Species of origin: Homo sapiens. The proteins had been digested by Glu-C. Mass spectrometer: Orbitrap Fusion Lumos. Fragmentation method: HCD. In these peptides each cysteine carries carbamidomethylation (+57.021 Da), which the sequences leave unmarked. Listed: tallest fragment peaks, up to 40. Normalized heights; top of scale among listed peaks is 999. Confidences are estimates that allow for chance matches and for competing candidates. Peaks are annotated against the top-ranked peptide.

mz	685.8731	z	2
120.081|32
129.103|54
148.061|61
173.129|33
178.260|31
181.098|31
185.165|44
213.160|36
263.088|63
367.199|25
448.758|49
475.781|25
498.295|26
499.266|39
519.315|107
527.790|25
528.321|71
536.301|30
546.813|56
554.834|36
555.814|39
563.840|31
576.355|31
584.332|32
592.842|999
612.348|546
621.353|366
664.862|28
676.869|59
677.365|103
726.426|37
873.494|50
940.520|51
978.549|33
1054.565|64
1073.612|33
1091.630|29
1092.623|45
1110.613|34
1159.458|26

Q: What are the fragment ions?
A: 148.061 y1 +E | 263.088 y2 +D | 536.301 y9^2 | 592.842 y10^2 +I | 448.758 b8^2 | 498.295 b9^2 +V | 554.834 b10^2 +L | 612.348 b11^2 +D | 940.520 y8-NH3 | 1054.565 y9-NH3 | 527.790 y9-NH3^2 | 584.332 y10-NH3^2 | 978.549 b9-NH3 | 1091.630 b10-NH3 | 676.869 prec-H2O^2 | 677.365 prec-NH3^2 | 185.165 internal-VL-CO | 213.160 internal-VL

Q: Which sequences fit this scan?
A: ADINGLRRVLDE (0.99)

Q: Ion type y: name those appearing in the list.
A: y1, y2, y9 and y10.

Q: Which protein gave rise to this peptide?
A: Keratin, type I cytoskeletal 14 (KRT14, P02533), residues 216 to 227 (shared; other genes: 8).

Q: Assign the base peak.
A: The ion observed at m/z 592.842 is y10^2. It represents the last 10 residues (INGLRRVLDE), charge 2+.

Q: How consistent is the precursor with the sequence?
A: Theory gives m/z 685.8730; the error is then +0.2 ppm.